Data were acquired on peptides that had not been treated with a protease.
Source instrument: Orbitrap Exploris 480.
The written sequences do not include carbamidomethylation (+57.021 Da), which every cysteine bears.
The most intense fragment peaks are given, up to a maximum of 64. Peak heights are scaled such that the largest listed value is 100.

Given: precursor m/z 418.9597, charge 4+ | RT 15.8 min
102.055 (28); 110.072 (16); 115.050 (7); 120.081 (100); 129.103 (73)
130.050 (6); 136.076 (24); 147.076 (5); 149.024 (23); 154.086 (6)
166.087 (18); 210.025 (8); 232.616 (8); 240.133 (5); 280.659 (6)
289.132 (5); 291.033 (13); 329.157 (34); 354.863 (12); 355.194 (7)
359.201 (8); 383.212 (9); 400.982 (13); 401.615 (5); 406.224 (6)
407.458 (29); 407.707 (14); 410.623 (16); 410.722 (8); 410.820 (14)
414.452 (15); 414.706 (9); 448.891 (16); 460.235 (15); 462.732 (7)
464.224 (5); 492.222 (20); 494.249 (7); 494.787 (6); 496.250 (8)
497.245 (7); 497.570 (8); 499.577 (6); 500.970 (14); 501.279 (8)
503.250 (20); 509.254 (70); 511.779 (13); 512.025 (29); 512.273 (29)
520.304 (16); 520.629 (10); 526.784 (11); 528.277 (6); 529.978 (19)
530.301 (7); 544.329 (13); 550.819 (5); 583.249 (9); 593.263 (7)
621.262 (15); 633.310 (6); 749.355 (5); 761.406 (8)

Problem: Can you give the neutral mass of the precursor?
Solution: (m/z − 1.00728) × 4 = 1671.810 Da.

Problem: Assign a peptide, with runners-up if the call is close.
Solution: GRDYEKNKVCKEF (very high)

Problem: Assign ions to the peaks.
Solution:
| m/z | ion |
|---|---|
| 102.055 | imm E |
| 120.081 | imm F |
| 136.076 | imm Y |
| 166.087 | y1 |
| 329.157 | b3 |
| 414.452 | p-18^4 |
| 414.706 | p-17^4 |
| 448.891 | y10^3 |
| 460.235 | b11^3 |
| 462.732 | y7^2 |
| 464.224 | a4 |
| 492.222 | b4 |
| 496.250 | b8^2 |
| 503.250 | b12^3 |
| 526.784 | y8^2 |
| 583.249 | y4 |
| 621.262 | b5 |
| 749.355 | b6 |

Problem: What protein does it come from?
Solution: Vitamin D-binding protein (GC, P02774), residues 20 to 32.

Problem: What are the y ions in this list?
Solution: y1, y4, y7, y8 and y10.

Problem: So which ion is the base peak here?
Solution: You are looking at imm F at m/z 120.081, which corresponds to the immonium ion of phenylalanine.

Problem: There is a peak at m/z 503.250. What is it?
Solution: That peak, m/z 503.250, is b12^3: the first 12 residues (GRDYEKNKVCKE), charge 3+.